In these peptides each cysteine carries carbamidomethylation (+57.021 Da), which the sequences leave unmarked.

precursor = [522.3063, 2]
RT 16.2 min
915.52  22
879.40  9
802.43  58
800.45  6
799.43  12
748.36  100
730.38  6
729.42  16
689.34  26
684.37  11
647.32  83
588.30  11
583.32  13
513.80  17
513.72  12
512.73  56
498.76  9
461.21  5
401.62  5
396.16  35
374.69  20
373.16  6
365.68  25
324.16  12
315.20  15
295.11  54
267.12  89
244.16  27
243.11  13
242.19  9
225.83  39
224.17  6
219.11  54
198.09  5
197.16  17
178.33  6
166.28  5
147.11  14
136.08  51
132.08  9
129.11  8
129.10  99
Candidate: KILTGTDAPK
Confidence: firm, 99%
Formula: C46H82N12O15; Precursor error: -4.0 ppm; Cleavages seen: 7 of 9; Protein's organism: Homo sapiens; Neutral mass: 1042.598 Da; Peptide ends: one end was not made by the enzyme
Fragment ions:
915.52  22 "y9"
879.40  9 "?"
802.43  58 "y8"
800.45  6 "b8"
799.43  12 "?"
748.36  100 "?"
730.38  6 "?"
729.42  16 "b7"
689.34  26 "y7"
684.37  11 "?"
647.32  83 "?"
588.30  11 "y6"
583.32  13 "?"
513.80  17 "prec-NH3^2"
513.72  12 "?"
512.73  56 "?"
498.76  9 "?"
461.21  5 "?"
401.62  5 "?"
396.16  35 "?"
374.69  20 "?"
373.16  6 "?"
365.68  25 "?"
324.16  12 "?"
315.20  15 "y3"
295.11  54 "?"
267.12  89 "?"
244.16  27 "y2"
243.11  13 "?"
242.19  9 "b2"
225.83  39 "?"
224.17  6 "b2-H2O"
219.11  54 "?"
198.09  5 "?"
197.16  17 "?"
178.33  6 "?"
166.28  5 "?"
147.11  14 "y1"
136.08  51 "?"
132.08  9 "?"
129.11  8 "?"
129.10  99 "y1-H2O"

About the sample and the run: Species of origin: Homo sapiens. Sample conditions: strain: Expi293F; material: purified recombinant PBAF complex bound to acetylated nucleosome; treatment: DSS cross-linking with ADP-BeF3. Peptides were produced with trypsin as the protease. Instrument: Q Exactive, HCD.